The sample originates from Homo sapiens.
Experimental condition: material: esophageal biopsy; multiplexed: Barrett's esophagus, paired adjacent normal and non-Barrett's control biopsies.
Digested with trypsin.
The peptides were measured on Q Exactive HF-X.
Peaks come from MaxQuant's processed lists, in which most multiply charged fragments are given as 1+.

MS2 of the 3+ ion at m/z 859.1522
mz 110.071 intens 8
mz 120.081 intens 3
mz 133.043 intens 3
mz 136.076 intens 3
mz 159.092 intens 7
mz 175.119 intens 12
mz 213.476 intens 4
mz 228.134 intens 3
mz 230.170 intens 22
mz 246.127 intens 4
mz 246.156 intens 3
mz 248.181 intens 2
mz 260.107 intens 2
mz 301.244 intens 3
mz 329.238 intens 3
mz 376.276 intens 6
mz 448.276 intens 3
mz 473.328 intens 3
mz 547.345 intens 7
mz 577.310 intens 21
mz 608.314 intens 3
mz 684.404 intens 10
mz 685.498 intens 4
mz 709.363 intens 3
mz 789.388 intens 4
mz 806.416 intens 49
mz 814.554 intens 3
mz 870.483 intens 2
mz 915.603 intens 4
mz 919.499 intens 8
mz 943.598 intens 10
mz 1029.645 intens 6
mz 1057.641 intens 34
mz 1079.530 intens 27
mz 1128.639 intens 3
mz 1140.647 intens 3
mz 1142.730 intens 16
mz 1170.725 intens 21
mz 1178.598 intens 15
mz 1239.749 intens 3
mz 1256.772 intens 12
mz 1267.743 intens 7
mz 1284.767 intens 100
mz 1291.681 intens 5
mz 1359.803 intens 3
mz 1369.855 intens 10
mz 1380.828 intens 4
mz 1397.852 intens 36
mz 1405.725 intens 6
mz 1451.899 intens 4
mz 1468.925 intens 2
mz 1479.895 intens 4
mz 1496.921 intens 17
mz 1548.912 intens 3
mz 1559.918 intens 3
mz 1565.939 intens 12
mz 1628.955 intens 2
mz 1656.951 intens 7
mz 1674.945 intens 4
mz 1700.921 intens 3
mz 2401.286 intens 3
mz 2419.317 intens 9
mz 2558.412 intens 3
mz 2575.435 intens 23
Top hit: (+229.16)-VK(+229.16)QENLNLVC(+57.02)IPTSFQAR (99%)
Formula: C108[13C]8H193N29[15N]2O32S; Calculated mass: 2574.4358 Da; Protein: Ribose-5-phosphate isomerase (RPIA, P49247); Position in protein: 119-136; Species: Homo sapiens; Order taken from the database: K2-Q3, S14-Q16
Assigned peaks: 175.119 (y1); 246.156 (y2); 608.314 (y5); 709.363 (y6); 806.416 (y7); 919.499 (y8); 1079.530 (y9); 1178.598 (y10); 1291.681 (y11); 1405.725 (y12); 329.238 (b1); 814.554 (b3); 943.598 (b4); 1057.641 (b5); 1170.725 (b6); 1284.767 (b7); 1397.852 (b8); 1496.921 (b9); 1656.951 (b10); 789.388 (y7-NH3); 1267.743 (b7-NH3); 1380.828 (b8-NH3); 1479.895 (b9-NH3); 301.244 (a1); 915.603 (a4); 1029.645 (a5); 1142.730 (a6); 1256.772 (a7); 1369.855 (a8); 1468.925 (a9); 1628.955 (a10); 2575.435 (parent); 228.134 (int(NL)); 260.107 (int(VC(+57.02))); 120.081 (F immonium); 133.043 (C(cam) immonium); 230.170 (tag ion)